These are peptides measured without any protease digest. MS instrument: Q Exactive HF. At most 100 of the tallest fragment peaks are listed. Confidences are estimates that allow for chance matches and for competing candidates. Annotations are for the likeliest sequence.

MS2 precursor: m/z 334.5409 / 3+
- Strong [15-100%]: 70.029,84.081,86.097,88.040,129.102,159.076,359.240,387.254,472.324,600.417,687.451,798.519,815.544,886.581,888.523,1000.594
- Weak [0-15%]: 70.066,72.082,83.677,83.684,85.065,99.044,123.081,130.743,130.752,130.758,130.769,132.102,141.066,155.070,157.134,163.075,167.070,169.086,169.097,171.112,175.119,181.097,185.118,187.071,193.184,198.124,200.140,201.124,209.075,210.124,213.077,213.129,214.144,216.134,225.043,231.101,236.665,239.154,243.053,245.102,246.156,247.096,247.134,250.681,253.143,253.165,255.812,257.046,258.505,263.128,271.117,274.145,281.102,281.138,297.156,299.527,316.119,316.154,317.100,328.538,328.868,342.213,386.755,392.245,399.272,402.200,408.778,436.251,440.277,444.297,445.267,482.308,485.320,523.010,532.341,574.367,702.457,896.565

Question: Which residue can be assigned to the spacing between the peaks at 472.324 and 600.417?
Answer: Here the gap is 128.093, a match for lysine (K) with its residue mass of 128.095.

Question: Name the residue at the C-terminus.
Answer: Leucine or isoleucine [L/I].

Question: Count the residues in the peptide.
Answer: A total of 9 residues.

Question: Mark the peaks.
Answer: y1 at 132.102 | y3 at 359.240 | y4 at 472.324 | y4++ at 236.665 | y5 at 600.417 | y6 at 687.451 | y7 at 815.544 | y8 at 886.581 | b2 at 187.071 | b4 at 402.200 | y3-NH3 at 342.213 | y7-NH3 at 798.519 | y7-H2O++ at 399.272 | b3-H2O at 297.156 | a1 at 88.040 | a2 at 159.076 | prec-H2O+++ at 328.538 | prec-NH3+++ at 328.868 | int KS-H2O at 198.124 | int AK at 200.140 | int KS at 216.134 | int SKIR at 485.320 | imm K-NH3 at 84.081 | imm L/I at 86.097

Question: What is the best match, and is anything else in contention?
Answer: DAKSKIRAL, 99%

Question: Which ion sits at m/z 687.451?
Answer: The signal at m/z 687.451 is annotated y6: the last 6 residues (SKIRAL), charge 1+.

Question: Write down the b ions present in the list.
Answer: b2 and b4.

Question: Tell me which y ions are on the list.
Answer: y1, y3, y4, y5, y6, y7 and y8.

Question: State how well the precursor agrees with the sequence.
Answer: Theoretical m/z = 334.5416, thus error = -2.1 ppm.